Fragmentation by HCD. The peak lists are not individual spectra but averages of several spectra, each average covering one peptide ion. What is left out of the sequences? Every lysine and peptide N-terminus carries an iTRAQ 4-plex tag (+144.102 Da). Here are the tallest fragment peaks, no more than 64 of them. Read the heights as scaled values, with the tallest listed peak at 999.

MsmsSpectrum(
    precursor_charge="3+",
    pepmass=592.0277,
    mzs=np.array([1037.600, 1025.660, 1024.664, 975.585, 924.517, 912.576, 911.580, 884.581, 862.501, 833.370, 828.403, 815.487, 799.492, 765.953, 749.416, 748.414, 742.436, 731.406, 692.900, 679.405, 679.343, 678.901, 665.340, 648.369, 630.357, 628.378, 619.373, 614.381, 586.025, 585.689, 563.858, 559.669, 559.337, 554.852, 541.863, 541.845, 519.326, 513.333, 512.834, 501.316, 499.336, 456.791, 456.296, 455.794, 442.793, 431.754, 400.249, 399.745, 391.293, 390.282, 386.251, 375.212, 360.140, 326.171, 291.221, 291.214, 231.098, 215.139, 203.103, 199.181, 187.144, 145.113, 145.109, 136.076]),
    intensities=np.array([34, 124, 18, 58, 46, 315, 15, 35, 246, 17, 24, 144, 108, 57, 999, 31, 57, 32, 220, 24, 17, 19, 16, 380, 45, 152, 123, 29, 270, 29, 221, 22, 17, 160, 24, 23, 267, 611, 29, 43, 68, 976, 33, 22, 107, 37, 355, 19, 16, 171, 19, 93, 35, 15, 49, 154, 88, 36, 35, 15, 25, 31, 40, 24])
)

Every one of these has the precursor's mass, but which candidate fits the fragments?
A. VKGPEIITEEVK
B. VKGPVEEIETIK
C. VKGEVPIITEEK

A; VKGPEIITEEVK.

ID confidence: firm
Annotated peaks:
145.109	intact tag
187.144	int(IT-CO)
203.103	int(TE-CO)
215.139	int(IT)
231.098	int(TE)
291.214	y1
360.140	int(TEE)
375.212	y5(2+)
390.282	y2
400.249	b5(2+)
431.754	y6(2+)
456.791	b6(2+)
501.316	y3-H2O
513.333	b7(2+)
519.326	y3
554.852	b8-H2O(2+)
563.858	b8(2+)
586.025	precursor-H2O(3+)
619.373	b9-H2O(2+)
628.378	b9(2+)
630.357	y4-H2O
648.369	y4
692.900	b10(2+)
731.406	y5-H2O
742.436	b11(2+)
749.416	y5
765.953	y11(2+)
799.492	b5
862.501	y6
884.581	a6
912.576	b6
975.585	y7
1025.660	b7